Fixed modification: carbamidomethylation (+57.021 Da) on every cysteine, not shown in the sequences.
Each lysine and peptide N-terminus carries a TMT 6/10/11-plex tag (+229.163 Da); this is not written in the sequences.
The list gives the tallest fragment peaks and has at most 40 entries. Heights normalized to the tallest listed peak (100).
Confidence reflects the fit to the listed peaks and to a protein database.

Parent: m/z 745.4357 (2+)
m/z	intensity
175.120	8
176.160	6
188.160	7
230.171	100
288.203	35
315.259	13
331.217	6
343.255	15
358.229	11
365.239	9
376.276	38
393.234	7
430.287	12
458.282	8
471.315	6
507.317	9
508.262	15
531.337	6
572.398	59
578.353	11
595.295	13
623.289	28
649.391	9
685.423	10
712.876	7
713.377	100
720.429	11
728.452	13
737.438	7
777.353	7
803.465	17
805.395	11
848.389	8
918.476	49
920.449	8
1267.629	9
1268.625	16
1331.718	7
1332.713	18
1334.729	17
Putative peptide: ISANSTDPVK
Confidence: fairly high, 90%
Calculated mass: 1488.8554 Da; Intensity explained: 38%; Cleavages seen: 4 of 9; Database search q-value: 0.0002; Measured neutral mass: 1488.857 Da
Fragment ions: 376.276 [y1]; 572.398 [y3]; 343.255 [b1]; 430.287 [b2]; 918.476 [b7]; 315.259 [a1]; 230.171 [intact tag]

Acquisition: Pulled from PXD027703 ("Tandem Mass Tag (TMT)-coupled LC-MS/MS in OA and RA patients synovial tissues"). This sample is of Homo sapiens origin. The sample: run type: fraction series; material: synovial tissue; mixed groups: rheumatoid arthritis pools and osteoarthritis pools; extract: high pH reversed-phase peptide fraction. Digestion protease: trypsin. Precursors were fragmented using HCD; instrument: Q Exactive.